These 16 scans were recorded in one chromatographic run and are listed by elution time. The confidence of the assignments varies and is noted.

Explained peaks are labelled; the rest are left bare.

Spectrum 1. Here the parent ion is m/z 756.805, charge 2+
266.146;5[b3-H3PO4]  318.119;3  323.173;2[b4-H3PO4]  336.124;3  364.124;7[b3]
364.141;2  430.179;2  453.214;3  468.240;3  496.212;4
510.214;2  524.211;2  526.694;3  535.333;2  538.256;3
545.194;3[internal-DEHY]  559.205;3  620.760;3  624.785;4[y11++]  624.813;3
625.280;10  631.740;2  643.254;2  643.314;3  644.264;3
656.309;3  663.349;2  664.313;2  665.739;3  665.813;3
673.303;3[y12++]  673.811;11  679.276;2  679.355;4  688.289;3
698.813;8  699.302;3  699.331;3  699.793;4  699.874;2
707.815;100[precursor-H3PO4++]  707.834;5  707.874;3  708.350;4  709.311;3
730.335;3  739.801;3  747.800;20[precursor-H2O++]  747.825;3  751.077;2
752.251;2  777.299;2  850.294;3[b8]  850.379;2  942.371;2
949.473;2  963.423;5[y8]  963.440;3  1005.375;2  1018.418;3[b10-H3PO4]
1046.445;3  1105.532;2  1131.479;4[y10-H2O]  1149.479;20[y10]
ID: S(+79.97)PVGENADEHYSK, probability 99%
Protein: Mediator of RNA polymerase II transcription subunit 12-like protein (MED12L, Q86YW9)

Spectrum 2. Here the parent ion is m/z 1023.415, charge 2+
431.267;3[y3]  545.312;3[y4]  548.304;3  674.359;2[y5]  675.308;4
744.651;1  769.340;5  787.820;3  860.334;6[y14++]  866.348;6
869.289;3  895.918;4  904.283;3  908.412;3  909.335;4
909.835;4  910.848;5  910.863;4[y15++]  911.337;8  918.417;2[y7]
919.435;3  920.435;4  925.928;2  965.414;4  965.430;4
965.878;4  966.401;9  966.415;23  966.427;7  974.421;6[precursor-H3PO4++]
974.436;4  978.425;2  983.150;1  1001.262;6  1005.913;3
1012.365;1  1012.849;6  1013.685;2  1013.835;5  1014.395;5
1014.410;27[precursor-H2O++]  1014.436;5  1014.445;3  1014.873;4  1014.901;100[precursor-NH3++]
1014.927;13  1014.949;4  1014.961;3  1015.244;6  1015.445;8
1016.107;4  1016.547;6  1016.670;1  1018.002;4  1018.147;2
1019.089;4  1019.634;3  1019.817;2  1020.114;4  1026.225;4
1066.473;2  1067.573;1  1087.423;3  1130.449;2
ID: QPTVAS(+79.97)PAES(+79.97)DEENRQK, probability 70%; or QPT(+79.97)VASPAES(+79.97)DEENRQK, probability 15%; or none of these, probability 15%
The site of the modification is ambiguous.
Protein: DNA-binding protein SATB1 (SATB1, Q01826)

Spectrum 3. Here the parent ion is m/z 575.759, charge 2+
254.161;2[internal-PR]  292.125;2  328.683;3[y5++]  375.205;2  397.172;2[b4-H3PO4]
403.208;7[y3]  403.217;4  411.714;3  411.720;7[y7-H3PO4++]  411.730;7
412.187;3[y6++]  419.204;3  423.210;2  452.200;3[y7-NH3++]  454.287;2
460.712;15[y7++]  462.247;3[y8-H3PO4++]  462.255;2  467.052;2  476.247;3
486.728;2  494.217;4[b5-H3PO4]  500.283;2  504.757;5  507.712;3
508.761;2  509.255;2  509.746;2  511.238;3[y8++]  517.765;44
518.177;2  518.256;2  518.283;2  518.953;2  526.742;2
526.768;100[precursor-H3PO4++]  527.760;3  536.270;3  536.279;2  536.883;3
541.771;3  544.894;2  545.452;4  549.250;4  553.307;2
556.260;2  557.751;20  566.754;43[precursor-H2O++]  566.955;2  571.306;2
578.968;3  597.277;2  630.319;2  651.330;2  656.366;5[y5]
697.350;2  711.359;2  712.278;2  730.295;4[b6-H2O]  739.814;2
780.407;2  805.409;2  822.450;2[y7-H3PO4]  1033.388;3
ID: ETPS(+79.97)PRPMR, probability 99%
Protein: Serine/arginine repetitive matrix protein 2 (SRRM2, Q9UQ35)

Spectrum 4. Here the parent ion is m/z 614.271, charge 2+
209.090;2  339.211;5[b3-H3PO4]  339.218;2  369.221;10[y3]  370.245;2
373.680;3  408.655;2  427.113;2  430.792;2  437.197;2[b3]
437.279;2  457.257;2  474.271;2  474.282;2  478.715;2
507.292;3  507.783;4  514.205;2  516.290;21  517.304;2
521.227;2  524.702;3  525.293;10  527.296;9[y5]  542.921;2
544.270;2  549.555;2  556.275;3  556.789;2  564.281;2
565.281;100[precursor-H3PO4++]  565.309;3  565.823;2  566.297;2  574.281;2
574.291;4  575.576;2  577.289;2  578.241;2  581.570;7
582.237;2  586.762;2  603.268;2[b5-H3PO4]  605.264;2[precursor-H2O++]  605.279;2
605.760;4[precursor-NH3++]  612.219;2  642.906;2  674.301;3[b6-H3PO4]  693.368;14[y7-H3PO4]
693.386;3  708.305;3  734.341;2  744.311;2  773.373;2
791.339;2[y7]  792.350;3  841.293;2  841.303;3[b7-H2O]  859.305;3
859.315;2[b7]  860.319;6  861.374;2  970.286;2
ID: RLS(+79.97)PS(+79.97)ASPPR, probability 90%
Protein: Serine/arginine repetitive matrix protein 1 (SRRM1, Q8IYB3)

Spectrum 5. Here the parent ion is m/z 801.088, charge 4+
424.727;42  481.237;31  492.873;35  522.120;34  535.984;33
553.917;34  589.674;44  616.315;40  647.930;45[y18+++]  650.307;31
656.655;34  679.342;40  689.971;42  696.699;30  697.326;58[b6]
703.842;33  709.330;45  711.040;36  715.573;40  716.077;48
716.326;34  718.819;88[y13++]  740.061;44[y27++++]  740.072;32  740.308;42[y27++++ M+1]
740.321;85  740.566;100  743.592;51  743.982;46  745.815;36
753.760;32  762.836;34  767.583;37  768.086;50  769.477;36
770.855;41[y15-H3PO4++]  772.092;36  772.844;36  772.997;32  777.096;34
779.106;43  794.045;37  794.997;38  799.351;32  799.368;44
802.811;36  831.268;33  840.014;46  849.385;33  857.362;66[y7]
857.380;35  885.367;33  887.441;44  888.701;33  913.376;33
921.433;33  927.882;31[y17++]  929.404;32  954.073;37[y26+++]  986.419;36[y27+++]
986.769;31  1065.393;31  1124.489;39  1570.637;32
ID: EDPQARPLEGS(+79.97)SSEDSPPEGQAPPSHS(+79.97)PR, probability 40%; or EDPQARPLEGSS(+79.97)SEDSPPEGQAPPSHS(+79.97)PR, probability 25%; or EDPQARPLEGS(+79.97)SSEDSPPEGQAPPS(+79.97)HSPR, probability 10%; or EDPQARPLEGSS(+79.97)SEDSPPEGQAPPS(+79.97)HSPR, probability 5%; or none of these, probability 20%
The site of the modification is ambiguous.

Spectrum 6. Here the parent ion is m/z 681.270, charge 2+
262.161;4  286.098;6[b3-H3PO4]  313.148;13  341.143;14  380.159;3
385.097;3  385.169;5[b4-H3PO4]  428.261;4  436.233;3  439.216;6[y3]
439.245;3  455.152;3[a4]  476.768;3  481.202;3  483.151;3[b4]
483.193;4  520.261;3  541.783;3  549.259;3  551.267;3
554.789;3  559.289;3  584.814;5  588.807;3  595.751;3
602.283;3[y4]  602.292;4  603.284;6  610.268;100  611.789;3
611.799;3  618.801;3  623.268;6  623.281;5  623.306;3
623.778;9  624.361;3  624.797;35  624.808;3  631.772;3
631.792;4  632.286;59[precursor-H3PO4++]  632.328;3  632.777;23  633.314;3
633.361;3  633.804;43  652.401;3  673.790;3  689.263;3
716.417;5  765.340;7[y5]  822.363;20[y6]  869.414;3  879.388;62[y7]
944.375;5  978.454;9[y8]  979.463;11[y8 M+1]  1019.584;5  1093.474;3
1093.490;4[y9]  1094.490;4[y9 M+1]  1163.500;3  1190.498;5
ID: TS(+79.97)DVGGYYYEK, probability 65%; or T(+79.97)SDVGGYYYEK, probability 35%
The site of the modification is ambiguous.
Protein: Microtubule-associated protein 1B (MAP1B, P46821)

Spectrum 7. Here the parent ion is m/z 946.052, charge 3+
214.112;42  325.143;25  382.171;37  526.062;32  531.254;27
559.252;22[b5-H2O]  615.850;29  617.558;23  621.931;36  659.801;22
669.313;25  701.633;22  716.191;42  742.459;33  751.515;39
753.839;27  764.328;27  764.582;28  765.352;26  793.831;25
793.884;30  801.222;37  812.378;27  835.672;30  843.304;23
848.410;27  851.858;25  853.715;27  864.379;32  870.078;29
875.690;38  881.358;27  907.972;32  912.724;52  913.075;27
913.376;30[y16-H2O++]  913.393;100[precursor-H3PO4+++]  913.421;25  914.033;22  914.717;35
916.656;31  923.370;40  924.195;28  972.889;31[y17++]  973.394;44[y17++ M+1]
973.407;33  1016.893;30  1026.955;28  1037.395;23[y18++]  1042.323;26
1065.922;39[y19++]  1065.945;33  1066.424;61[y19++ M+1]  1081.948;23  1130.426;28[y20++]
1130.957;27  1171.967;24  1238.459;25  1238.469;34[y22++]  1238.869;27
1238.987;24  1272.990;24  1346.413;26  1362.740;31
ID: VNFSEEGETEEDDQDSSHSS(+79.97)VTTVK, probability 20%; or VNFSEEGETEEDDQDS(+79.97)SHSSVTTVK, probability 10%; or VNFSEEGETEEDDQDSSHS(+79.97)SVTTVK, probability 10%; or VNFSEEGETEEDDQDSS(+79.97)HSSVTTVK, probability 10%; or none of these, probability 50%
The site of the modification is ambiguous.

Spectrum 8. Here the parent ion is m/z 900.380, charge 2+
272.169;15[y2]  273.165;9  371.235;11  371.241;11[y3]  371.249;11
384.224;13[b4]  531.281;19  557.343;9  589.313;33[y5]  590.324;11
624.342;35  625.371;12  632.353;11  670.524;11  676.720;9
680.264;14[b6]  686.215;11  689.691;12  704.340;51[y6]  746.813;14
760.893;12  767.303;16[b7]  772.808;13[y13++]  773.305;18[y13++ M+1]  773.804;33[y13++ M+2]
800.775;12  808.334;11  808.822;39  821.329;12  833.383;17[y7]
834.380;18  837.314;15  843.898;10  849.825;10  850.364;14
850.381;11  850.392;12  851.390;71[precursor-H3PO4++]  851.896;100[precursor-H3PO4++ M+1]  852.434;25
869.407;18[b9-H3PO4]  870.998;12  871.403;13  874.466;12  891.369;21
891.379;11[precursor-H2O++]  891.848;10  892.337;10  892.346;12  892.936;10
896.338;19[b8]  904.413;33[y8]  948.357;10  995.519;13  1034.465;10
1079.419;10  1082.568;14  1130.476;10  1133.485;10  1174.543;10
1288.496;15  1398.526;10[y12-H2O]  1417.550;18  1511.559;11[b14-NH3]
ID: LAAQES(+79.97)SEAEDMSVPR, probability 80%; or LAAQESS(+79.97)EAEDMSVPR, probability 20%
The site of the modification is ambiguous.
Protein: WASH complex subunit 2C (WASHC2C, Q9Y4E1)

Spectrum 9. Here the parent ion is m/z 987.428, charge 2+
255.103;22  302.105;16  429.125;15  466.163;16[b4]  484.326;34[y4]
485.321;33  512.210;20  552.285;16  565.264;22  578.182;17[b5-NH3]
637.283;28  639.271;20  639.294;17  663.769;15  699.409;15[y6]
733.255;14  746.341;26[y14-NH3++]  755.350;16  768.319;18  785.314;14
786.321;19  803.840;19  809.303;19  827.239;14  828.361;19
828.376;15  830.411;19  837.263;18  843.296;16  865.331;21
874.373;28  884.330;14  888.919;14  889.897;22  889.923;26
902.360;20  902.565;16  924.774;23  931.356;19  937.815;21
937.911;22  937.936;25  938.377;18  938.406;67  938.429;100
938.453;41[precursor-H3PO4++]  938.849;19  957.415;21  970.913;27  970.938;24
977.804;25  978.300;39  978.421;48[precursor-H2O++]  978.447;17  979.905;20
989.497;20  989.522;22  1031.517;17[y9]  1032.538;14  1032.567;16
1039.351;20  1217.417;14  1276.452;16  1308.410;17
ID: QVS(+79.97)AESSSSMNSNTPLVR, probability 40%; or QVSAES(+79.97)SSSMNSNTPLVR, probability 5%; or QVSAESSSS(+79.97)MNSNTPLVR, probability 5%; or none of these, probability 50%
The site of the modification is ambiguous.

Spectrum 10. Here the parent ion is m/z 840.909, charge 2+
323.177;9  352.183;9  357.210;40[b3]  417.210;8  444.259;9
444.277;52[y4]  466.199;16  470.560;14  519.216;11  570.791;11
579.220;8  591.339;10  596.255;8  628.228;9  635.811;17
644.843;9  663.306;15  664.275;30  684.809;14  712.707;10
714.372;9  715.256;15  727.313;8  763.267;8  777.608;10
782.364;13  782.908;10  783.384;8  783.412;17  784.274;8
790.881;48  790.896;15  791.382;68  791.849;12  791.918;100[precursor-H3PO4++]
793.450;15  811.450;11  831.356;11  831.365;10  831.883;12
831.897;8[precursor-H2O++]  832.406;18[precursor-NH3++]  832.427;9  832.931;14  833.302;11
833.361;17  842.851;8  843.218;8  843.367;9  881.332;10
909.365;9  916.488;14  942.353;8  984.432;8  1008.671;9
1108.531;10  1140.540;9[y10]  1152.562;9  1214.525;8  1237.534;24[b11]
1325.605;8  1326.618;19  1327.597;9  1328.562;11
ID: KIDPSSS(+79.97)LEAEPLSK, probability 25%; or KIDPS(+79.97)SSLEAEPLSK, probability 15%; or KIDPSS(+79.97)SLEAEPLSK, probability 15%; or none of these, probability 45%
The site of the modification is ambiguous.

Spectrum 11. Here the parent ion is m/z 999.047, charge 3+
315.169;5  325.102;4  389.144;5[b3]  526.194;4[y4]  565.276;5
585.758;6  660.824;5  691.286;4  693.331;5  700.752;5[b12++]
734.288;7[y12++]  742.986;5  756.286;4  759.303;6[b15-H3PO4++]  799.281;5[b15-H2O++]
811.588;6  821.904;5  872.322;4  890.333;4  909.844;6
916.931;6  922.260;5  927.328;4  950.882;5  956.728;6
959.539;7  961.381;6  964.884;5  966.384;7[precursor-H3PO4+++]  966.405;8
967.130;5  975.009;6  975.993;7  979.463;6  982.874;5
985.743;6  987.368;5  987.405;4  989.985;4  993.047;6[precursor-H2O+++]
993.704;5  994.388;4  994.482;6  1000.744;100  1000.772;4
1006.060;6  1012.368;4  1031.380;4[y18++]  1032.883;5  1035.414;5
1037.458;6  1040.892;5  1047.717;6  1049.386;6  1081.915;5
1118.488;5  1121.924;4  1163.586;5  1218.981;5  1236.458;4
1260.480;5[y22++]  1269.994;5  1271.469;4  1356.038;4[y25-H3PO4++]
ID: WSDSSKQDDS(+79.97)PSGASYGQDYDLS(+79.97)PSR, probability 45%; or WSDSSKQDDS(+79.97)PSGASYGQDYDLSPS(+79.97)R, probability 10%; or WSDSS(+79.97)KQDDSPSGASYGQDYDLS(+79.97)PSR, probability 5%; or WSDSSKQDDSPSGAS(+79.97)YGQDYDLS(+79.97)PSR, probability 5%; or none of these, probability 35%
The site of the modification is ambiguous.

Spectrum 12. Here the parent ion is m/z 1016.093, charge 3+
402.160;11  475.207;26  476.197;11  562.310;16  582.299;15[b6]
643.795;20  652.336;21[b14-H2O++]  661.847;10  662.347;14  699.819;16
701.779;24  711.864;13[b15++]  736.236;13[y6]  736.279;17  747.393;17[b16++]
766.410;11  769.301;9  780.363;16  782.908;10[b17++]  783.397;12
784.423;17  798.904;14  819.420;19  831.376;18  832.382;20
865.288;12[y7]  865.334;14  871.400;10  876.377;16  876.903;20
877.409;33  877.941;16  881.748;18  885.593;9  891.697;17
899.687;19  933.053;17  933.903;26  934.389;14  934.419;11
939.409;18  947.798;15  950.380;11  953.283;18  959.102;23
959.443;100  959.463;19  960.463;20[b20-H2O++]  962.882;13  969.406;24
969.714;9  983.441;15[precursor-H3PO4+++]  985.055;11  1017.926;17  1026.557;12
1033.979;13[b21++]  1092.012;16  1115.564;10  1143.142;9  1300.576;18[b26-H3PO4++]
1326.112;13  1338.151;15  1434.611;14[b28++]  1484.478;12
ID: SPATPQAKPDGVTATAADEEEDEYS(+79.97)GGLC(+57.02), probability 55%; or SPATPQAKPDGVTATAADEEEDEY(+79.97)SGGLC(+57.02), probability 30%; or none of these, probability 15%
The site of the modification is ambiguous.
Protein: Gamma-soluble NSF attachment protein (NAPG, Q99747)

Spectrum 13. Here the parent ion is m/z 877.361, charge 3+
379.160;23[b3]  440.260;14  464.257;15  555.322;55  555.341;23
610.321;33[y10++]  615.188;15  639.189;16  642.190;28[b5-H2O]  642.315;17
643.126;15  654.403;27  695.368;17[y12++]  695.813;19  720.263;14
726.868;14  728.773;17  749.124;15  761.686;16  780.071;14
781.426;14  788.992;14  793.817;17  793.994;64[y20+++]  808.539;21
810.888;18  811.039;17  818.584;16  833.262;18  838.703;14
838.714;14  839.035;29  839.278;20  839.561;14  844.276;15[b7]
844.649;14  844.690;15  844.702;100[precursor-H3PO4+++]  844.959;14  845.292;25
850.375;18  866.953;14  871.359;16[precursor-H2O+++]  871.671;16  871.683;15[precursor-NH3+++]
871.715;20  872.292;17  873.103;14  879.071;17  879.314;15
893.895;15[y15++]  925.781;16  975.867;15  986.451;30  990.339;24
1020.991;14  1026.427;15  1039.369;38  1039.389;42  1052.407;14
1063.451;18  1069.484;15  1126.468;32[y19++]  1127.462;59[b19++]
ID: SYQNS(+79.97)PSS(+79.97)DDGIRPLPEYSTEK, probability 30%; or SYQNS(+79.97)PSSDDGIRPLPEY(+79.97)STEK, probability 5%; or SYQNS(+79.97)PS(+79.97)SDDGIRPLPEYSTEK, probability 5%; or none of these, probability 60%
The site of the modification is ambiguous.

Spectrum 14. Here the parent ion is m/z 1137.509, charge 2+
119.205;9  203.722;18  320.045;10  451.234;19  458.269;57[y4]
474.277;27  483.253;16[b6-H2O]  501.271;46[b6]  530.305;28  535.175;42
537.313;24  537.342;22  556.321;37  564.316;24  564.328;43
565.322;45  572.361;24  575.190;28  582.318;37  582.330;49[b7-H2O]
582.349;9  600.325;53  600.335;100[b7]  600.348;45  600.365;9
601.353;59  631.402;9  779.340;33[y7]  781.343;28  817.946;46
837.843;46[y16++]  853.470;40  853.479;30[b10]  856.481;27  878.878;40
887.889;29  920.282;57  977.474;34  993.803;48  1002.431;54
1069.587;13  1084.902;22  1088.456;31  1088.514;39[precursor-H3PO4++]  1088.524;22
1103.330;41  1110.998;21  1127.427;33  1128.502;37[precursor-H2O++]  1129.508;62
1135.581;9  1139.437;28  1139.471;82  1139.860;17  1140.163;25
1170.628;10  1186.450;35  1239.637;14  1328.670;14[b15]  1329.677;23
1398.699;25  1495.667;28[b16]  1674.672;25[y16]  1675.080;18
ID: GAASTLVPGVSETSAS(+79.97)PGS(+79.97)PSVR, probability 60%; or GAASTLVPGVSETS(+79.97)ASPGS(+79.97)PSVR, probability 15%; or GAASTLVPGVS(+79.97)ETSASPGS(+79.97)PSVR, probability 5%; or GAASTLVPGVSET(+79.97)SASPGS(+79.97)PSVR, probability 5%; or none of these, probability 15%
The site of the modification is ambiguous.
Protein: Helicase SRCAP (SRCAP, Q6ZRS2)

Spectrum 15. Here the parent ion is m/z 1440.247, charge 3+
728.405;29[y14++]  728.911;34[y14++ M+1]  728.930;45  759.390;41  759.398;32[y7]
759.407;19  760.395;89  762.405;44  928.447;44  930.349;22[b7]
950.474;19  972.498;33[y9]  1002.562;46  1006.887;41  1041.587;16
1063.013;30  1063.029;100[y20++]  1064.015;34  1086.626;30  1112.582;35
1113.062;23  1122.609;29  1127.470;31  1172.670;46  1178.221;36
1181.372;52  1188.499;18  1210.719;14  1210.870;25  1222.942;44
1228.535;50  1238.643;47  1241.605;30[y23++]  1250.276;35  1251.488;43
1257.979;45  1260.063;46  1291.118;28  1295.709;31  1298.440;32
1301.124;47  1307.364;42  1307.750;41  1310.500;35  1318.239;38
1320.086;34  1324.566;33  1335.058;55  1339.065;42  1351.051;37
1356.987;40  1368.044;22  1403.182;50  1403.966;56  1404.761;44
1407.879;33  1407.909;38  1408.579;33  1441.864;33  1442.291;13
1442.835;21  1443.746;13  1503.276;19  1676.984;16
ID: DETEYEYS(+79.97)GS(+79.97)EEEEEEVPEQEGEPSSIVNVPGESTLR, probability 20%; or DETEY(+79.97)EY(+79.97)SGSEEEEEEVPEQEGEPSSIVNVPGESTLR, probability 15%; or none of these, probability 65%
The site of the modification is ambiguous.

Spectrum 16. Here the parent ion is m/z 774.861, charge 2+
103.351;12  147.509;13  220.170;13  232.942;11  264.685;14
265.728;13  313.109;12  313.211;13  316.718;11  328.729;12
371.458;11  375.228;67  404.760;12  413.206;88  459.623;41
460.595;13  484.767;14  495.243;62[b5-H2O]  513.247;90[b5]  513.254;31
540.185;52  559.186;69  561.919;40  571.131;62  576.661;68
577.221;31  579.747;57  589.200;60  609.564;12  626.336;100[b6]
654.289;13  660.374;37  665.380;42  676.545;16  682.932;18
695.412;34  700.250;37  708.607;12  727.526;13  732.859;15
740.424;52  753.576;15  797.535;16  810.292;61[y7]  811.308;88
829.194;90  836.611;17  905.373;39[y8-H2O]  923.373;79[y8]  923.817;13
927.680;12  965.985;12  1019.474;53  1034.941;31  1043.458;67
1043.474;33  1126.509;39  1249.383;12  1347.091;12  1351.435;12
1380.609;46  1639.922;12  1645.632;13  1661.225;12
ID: GIPNMLLSEEETES, probability 60%; or none of these, probability 40%

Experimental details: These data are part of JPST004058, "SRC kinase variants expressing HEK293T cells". Species sampled: Homo sapiens. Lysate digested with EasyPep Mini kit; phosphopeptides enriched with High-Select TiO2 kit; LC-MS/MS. Sample conditions: strain: HEK293T; material: cell lysate; extract: TiO2 phosphopeptide enrichment; genotype: GFP only (control). Digestion of the proteins employed trypsin.